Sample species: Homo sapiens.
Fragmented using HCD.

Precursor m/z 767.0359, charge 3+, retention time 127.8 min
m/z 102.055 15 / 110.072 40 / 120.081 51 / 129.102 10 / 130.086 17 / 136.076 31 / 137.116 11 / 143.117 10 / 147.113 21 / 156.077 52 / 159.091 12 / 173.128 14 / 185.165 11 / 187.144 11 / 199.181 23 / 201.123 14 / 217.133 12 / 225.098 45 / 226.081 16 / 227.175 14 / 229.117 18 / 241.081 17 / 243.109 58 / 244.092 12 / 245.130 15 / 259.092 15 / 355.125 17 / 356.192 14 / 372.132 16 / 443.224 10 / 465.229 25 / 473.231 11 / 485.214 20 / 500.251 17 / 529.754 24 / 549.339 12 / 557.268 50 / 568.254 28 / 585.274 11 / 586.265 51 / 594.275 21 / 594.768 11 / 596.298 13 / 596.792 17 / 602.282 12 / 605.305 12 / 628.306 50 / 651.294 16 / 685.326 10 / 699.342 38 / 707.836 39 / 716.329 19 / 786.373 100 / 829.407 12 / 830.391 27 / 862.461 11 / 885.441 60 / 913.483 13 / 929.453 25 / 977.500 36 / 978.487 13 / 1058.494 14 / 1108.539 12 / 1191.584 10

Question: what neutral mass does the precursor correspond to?
2298.086 Da, from (m/z − 1.00728) × 3.

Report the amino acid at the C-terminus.
Histidine, H.

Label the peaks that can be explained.
102.055 is immonium E, 110.072 is immonium H, 120.081 is immonium F, 156.077 is y1, 173.128 is int(SI-CO), 201.123 is int(SI), 217.133 is int(PF-CO), 225.098 is b2, 226.081 is int(EN-H2O), 229.117 is int(VE), 241.081 is int(EE-H2O), 243.109 is y2, 244.092 is int(EN), 245.130 is int(PF), 259.092 is int(EE), 356.192 is y3, 372.132 is b3, 443.224 is y4, 465.229 is b8^2+, 485.214 is b4, 500.251 is y5, 529.754 is b9^2+, 557.268 is y6, 568.254 is b5-H2O, 585.274 is b10-H2O^2+, 586.265 is b5, 594.275 is b10^2+, 602.282 is int(PFVEE), 628.306 is y7, 651.294 is b11^2+, 699.342 is y8, 707.836 is b12^2+, 716.329 is int(PFVEEN), 786.373 is y9, 830.391 is b7, 885.441 is y10, 929.453 is b8, 1058.494 is b9

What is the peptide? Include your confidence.
SHM[Oxidation]LTPFVEENLVSAAGGSISH
Assignment confidence: firm, 99%

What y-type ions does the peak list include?
y1, y2, y3, y4, y5, y6, y7, y8, y9 and y10.

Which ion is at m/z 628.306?
Identity of m/z 628.306: y7 - the last 7 residues (AGGSISH), charge 1+.

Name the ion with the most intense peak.
The signal at m/z 786.373 corresponds to y9, namely the last 9 residues (SAAGGSISH), charge 1+.